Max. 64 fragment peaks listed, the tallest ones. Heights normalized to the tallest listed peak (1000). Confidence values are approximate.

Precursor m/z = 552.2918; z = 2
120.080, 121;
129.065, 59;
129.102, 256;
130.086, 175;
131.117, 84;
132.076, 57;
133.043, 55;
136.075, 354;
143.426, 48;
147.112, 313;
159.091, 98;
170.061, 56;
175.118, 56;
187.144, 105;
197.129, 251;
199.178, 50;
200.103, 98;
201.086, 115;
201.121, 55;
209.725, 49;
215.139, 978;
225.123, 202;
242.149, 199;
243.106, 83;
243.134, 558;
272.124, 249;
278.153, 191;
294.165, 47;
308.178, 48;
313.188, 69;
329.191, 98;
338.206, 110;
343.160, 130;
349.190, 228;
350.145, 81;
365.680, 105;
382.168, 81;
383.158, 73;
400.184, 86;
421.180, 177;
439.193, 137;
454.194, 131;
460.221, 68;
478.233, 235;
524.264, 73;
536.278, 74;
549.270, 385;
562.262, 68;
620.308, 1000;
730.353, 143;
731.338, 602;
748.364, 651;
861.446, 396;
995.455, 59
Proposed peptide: ELIQAAEAMK
Confidence: very high
Modifications: none; Molecular formula: C47H82N12O16S; Theoretical neutral mass: 1102.5692 Da; Mass error: -0.2 ppm; Share of listed intensity explained: 73%; Bonds covered: 8 of 9; Neutral mass: 1102.569 Da; Cleavage: one end was not made by the enzyme; Stretches of unproven order: E1-L2
Interpreted peaks: 129.102 (y(1)-H2O), 130.086 (y(1)-NH3), 147.112 (y(1)), 200.103 (internal QA), 201.086 (internal AE), 215.139 (a(2)), 225.123 (b(2)-H2O), 242.149 (internal IQ), 243.134 (b(2)), 272.124 (internal AAE), 278.153 (y(2)), 313.188 (internal IQA), 338.206 (b(3)-H2O), 343.160 (internal AAEA), 349.190 (y(3)), 365.680 (y(7)-H2O(2+)), 400.184 (internal QAAE), 460.221 (y(4)-H2O), 478.233 (y(4)), 549.270 (y(5)), 620.308 (y(6)), 730.353 (y(7)-H2O), 731.338 (y(7)-NH3), 748.364 (y(7)), 861.446 (y(8))

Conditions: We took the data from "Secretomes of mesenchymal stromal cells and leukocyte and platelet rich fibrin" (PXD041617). Origin (species): Homo sapiens. Sample conditions: material: L-PRF conditioned medium; extract: conditioned medium, 3 kDa ultrafiltration. Proteolysis: trypsin. The instrument in this experiment was LTQ Orbitrap Elite; ions were fragmented by HCD.